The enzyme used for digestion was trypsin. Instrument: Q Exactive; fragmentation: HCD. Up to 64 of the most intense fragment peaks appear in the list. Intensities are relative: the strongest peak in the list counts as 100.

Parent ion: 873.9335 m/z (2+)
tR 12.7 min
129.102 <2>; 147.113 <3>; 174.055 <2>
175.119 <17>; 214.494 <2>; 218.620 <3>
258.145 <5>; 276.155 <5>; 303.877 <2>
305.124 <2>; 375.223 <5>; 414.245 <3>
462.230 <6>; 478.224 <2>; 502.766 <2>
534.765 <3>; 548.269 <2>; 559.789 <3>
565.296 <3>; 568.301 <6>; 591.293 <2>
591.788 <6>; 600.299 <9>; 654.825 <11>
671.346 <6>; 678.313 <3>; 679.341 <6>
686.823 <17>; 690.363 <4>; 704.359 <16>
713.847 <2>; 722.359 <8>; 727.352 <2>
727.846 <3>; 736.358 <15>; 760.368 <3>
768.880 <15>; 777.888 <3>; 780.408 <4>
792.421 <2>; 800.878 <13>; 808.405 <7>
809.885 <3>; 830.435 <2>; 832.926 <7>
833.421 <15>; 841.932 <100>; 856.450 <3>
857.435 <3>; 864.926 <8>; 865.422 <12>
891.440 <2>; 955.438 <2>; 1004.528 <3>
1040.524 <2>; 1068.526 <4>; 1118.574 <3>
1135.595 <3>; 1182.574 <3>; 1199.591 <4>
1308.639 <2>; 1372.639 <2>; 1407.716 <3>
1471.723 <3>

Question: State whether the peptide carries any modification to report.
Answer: Yes. Present: oxidation on M7 and oxidation to kynurenine on W10.

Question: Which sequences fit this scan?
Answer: RKEQEHM[Oxidation]INW[Trp->Kynurenin]VEK (good)

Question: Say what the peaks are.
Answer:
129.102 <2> y1-18; 147.113 <3> y1; 174.055 <2> unassigned
175.119 <17> unassigned; 214.494 <2> unassigned; 218.620 <3> unassigned
258.145 <5> y2-18; 276.155 <5> y2; 303.877 <2> unassigned
305.124 <2> unassigned; 375.223 <5> y3; 414.245 <3> b3
462.230 <6> unassigned; 478.224 <2> b7(2+); 502.766 <2> unassigned
534.765 <3> b8(2+); 548.269 <2> y4-17; 559.789 <3> unassigned
565.296 <3> y4; 568.301 <6> unassigned; 591.293 <2> unassigned
591.788 <6> b9(2+); 600.299 <9> unassigned; 654.825 <11> unassigned
671.346 <6> b5; 678.313 <3> b10-17(2+); 679.341 <6> y5
686.823 <17> b10(2+); 690.363 <4> unassigned; 704.359 <16> unassigned
713.847 <2> unassigned; 722.359 <8> unassigned; 727.352 <2> b11-18(2+)
727.846 <3> b11-17(2+); 736.358 <15> b11(2+); 760.368 <3> unassigned
768.880 <15> unassigned; 777.888 <3> unassigned; 780.408 <4> a6
792.421 <2> y6; 800.878 <13> b12(2+); 808.405 <7> b6
809.885 <3> unassigned; 830.435 <2> unassigned; 832.926 <7> unassigned
833.421 <15> unassigned; 841.932 <100> precursor-64(2+); 856.450 <3> unassigned
857.435 <3> unassigned; 864.926 <8> precursor-18(2+); 865.422 <12> precursor-17(2+)
891.440 <2> b7-64; 955.438 <2> b7; 1004.528 <3> b8-64
1040.524 <2> a8; 1068.526 <4> b8; 1118.574 <3> b9-64
1135.595 <3> unassigned; 1182.574 <3> b9; 1199.591 <4> unassigned
1308.639 <2> b10-64; 1372.639 <2> b10; 1407.716 <3> b11-64
1471.723 <3> unassigned

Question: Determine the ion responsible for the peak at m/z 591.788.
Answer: Ion b9(2+) is the peak at m/z 591.788: the first 9 residues (RKEQEHMIN), charge 2+.

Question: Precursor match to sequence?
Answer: We calculate m/z 873.9332, so the error is +0.3 ppm.

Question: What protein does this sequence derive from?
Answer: ATP synthase peripheral stalk subunit b, mitochondrial (ATP5PB, P24539), residues 209 to 221.

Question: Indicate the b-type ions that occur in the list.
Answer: b3, b5, b6, b7, b8, b9, b10, b11 and b12.